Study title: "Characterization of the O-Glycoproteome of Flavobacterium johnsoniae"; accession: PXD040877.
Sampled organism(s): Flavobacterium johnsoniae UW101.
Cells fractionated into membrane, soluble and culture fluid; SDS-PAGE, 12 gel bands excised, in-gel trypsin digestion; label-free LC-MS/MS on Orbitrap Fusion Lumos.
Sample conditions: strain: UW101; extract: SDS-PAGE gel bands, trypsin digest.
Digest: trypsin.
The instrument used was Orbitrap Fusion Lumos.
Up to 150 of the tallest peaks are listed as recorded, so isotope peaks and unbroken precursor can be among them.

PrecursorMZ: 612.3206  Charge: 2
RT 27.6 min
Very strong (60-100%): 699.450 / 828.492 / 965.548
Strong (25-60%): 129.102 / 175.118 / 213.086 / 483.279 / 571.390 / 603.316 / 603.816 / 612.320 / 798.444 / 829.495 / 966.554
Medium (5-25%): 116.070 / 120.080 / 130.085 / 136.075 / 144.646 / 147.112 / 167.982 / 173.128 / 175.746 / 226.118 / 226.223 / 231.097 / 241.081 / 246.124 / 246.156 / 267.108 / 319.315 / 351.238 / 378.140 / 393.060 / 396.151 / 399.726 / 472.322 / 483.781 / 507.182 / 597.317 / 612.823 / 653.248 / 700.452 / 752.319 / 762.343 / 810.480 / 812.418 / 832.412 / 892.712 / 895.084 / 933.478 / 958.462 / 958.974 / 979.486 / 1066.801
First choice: (ac)-SEHEQVILAR
Certainty: high
Modifications: acetylation on the N-terminus | Calculated monoisotopic mass: 1222.6306 Da | Precursor mass error: -3.2 ppm | Intensity explained: 64% | Backbone bonds with an ion: 7 of 9 | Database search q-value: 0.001
Labelled peaks:
175.118: y1
231.097: a2
241.081: b2-H2O
246.156: y2
267.108: int(EH)
378.140: b3-H2O
396.151: b3
472.322: y4
483.279: y8²⁺
483.781: y8²⁺ iso1
507.182: b4-H2O
571.390: y5
603.316: parent-H2O²⁺
603.816: parent-H2O²⁺ iso1
612.320: parent²⁺
612.823: parent²⁺ iso1
653.248: b5
699.450: y6
700.452: y6 iso1
752.319: b6
810.480: y7-H2O
828.492: y7
829.495: y7 iso1
965.548: y8
966.554: y8 iso1